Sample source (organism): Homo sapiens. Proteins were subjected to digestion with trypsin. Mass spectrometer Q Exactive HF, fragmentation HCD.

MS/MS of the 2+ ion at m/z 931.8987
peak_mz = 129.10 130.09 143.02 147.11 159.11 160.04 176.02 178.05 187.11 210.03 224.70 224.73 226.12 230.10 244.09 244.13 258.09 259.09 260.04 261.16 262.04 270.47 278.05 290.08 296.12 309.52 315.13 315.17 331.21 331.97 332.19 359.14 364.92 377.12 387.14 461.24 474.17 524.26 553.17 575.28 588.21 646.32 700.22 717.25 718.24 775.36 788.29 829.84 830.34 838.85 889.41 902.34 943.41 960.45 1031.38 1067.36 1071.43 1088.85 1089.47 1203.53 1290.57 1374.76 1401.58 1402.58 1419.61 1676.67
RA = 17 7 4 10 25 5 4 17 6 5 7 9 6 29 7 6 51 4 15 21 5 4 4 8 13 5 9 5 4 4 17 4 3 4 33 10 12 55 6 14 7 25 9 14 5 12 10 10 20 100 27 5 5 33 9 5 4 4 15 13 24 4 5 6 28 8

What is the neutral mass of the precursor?
A neutral mass of 1861.783 Da follows from (m/z − 1.00728) × 2.

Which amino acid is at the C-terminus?
Lysine (K)

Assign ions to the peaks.
147.11 (y1 +K), 261.16 (y2 +N), 332.19 (y3 +A), 461.24 (y4 +E), 575.28 (y5 +N), 646.32 (y6 +A), 775.36 (y7 +E), 889.41 (y8 +N), 960.45 (y9 +A), 1089.47 (y10 +E), 1203.53 (y11 +N), 1290.57 (y12 +S), 1419.61 (y13 +E), 1676.67 (y15 +PC[+57.0215]), 838.85 (y15 2+), 187.11 (b2 +SV), 129.10 (y1-H2O), 130.09 (y1-NH3), 244.13 (y2-NH3), 315.17 (y3-NH3), 943.41 (y9-NH3), 1401.58 (y13-H2O), 829.84 (y15-H2O 2+), 830.34 (y15-NH3 2+), 159.11 (a2), 230.10 (int PC[+57.0215]-CO), 244.09 (int NE), 258.09 (int PC[+57.0215]), 290.08 (int C[+57.0215]E), 315.13 (int NEA), 377.12 (int C[+57.0215]ES), 387.14 (int PC[+57.0215]E), 474.17 (int PC[+57.0215]ES), 588.21 (int PC[+57.0215]ESN), 717.25 (int PC[+57.0215]ESNE), 1402.58 (y13-H2O 13C)

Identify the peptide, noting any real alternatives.
- SVPC[+57.0215]ESNEANEANEANK [almost certain, 99%]

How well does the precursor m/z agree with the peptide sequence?
The m/z should be 931.8947 in theory, so the error is +4.3 ppm.